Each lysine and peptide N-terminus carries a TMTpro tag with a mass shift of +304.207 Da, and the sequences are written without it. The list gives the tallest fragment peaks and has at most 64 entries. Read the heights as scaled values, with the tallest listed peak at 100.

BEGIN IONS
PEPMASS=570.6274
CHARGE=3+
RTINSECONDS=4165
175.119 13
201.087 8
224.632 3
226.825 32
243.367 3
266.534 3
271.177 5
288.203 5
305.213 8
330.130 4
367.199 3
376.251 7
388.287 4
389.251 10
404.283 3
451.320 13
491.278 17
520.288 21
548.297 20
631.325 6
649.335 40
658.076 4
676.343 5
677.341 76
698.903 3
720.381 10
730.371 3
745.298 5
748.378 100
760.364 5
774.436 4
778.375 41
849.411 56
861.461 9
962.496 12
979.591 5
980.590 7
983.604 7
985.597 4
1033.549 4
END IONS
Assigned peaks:
175.119,y1
201.087,EA internal
271.177,y2-NH3
288.203,y2
305.213,intact tag
330.130,AEE internal
376.251,b1
389.251,y3
491.278,b2
520.288,y4
548.297,b3
631.325,y5-H2O
649.335,y5
677.341,b4
720.381,a5
730.371,b5-H2O
748.378,b5
760.364,y6-H2O
778.375,y6
849.411,y7
861.461,b6
962.496,y8
Ranked matches:
1. ADGEALAEEMTLR | 0.99
Error: -1.3 ppm
Bonds covered: 12 of 12
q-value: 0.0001
Measured neutral mass: 1708.860 Da

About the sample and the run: The proteins were cleaved with trypsin. Spectra from Orbitrap Fusion Lumos.